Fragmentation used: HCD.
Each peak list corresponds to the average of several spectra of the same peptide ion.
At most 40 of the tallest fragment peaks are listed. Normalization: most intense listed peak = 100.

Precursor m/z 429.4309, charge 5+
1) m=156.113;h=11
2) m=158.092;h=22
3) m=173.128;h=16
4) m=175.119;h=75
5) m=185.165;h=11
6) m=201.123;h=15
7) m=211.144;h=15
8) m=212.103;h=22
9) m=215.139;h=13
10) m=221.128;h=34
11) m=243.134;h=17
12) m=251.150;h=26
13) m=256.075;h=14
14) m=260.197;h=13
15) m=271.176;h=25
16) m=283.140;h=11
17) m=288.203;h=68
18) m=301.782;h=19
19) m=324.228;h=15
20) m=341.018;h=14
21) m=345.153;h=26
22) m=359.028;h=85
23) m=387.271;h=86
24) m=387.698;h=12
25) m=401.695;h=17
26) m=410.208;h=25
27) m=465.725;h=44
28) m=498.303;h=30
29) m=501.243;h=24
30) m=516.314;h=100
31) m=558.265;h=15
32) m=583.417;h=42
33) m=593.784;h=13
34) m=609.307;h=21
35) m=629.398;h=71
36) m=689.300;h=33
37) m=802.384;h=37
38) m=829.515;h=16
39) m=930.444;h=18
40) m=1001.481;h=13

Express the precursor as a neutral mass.
The neutral mass is 2142.118 Da, from (m/z − 1.00728) × 5.

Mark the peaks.
175.119 is y1 +R, 288.203 is y2 +L, 387.271 is y3 +V, 516.314 is y4 +E, 629.398 is y5 +L, 829.515 is y7 +TV, 251.150 is b2 +LH, 689.300 is b6, 345.153 is b6(2+), 802.384 is b7 +L, 401.695 is b7(2+), 930.444 is b8 +Q, 465.725 is b8(2+), 1001.481 is b9 +A, 501.243 is b9(2+), 558.265 is b10(2+) +N, 593.784 is b11(2+) +A, 158.092 is y1-NH3, 271.176 is y2-NH3, 498.303 is y4-H2O, 173.128 is internal-TV-CO, 201.123 is internal-TV, 215.139 is internal-LE-CO, 243.134 is internal-LE

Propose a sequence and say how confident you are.
LHGHEDLQANAQTVLEVLR
Chance of being right: 99%
Other contenders: n/a

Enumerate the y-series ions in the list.
y1, y2, y3, y4, y5 and y7.